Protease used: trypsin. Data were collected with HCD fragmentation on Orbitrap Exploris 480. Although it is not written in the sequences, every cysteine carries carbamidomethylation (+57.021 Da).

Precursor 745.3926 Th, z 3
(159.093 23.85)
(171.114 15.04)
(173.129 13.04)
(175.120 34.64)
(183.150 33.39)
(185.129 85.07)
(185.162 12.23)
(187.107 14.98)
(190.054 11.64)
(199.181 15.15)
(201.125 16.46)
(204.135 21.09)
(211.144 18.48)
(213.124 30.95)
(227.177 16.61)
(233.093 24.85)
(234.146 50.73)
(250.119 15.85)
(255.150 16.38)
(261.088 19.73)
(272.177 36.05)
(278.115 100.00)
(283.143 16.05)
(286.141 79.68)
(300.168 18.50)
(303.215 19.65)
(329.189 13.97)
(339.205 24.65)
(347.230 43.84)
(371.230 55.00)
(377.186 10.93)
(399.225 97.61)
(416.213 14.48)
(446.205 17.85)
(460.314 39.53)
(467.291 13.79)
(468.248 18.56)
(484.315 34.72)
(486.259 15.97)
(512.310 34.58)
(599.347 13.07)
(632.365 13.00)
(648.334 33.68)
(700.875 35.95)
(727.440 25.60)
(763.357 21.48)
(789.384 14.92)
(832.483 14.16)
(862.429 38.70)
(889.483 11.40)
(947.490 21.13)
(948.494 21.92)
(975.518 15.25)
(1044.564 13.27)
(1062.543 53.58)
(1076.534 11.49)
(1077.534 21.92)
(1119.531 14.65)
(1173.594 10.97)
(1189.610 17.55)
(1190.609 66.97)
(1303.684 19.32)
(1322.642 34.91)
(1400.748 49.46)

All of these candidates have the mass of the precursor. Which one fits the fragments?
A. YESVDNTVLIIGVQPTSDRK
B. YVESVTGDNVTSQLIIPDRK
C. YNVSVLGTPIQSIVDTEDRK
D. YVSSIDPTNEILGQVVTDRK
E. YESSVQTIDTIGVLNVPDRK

C, sequence YNVSVLGTPIQSIVDTEDRK. Matched fragment ions of the b and y series: 2 for A, 2 for B, 13 for C, 1 for D and 1 for E.

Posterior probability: 99%
Peak annotations:
- y2, 303.215
- y5, 648.334
- y6, 763.357
- y7, 862.429
- y8, 975.518
- y9, 1062.543
- y10, 1190.609
- y11, 1303.684
- y12, 1400.748
- y12²⁺, 700.875
- b2, 278.115
- b3, 377.186
- b10, 1044.564
- y10-NH3, 1173.594
- b2-NH3, 261.088
- b4-H2O, 446.205
- a2, 250.119
- PIQ internal, 339.205
- VLGT internal, 371.230